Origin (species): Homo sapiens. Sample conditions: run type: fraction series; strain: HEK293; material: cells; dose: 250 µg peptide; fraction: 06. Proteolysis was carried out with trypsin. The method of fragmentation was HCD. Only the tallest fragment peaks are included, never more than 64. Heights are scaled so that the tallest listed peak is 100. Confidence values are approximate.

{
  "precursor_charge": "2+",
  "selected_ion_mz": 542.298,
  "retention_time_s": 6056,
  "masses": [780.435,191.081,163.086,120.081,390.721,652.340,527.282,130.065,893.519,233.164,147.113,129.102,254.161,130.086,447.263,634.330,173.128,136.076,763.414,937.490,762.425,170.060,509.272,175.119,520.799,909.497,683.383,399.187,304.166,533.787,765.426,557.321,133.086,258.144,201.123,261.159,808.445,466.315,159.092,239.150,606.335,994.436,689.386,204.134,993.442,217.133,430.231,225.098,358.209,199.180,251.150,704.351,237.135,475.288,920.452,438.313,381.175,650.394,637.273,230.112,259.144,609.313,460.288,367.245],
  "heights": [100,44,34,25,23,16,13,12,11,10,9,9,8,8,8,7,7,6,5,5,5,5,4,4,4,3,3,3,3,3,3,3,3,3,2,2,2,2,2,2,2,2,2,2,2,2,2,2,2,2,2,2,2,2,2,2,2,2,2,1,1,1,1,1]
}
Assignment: [+43.0058]-FLPRPPGEK (0.99)
Mods: carbamylation on the N-terminus | Molecular formula: C50H78N14O13 | Monoisotopic mass: 1082.5873 Da | Matched intensity: 75% | Cleavages seen: 7 of 8 | From protein: H/ACA ribonucleoprotein complex subunit 1 (GAR1, Q9NY12) | Organism: Homo sapiens | Neutral mass: 1082.581 Da
Assigned peaks: y(7) (780.44), b(1) (191.08), a(1) (163.09), immonium F (120.08), y(7)²⁺ (390.72), y(5) (527.28), y(8) (893.52), y(1) (147.11), y(1)-H2O (129.10), internal PR (254.16), y(1)-NH3 (130.09), y(8)²⁺ (447.26), internal PRPPGE (634.33), y(7)-NH3 (763.41), b(8) (937.49), y(7)-H2O (762.43), y(5)-H2O (509.27), a(8) (909.50), y(6) (683.38), b(2) (304.17), parent-NH3²⁺ (533.79), b(4) (557.32), y(2)-H2O (258.14), b(7) (808.45), y(4) (430.23), internal PPGE (381.18), internal LPR (367.25)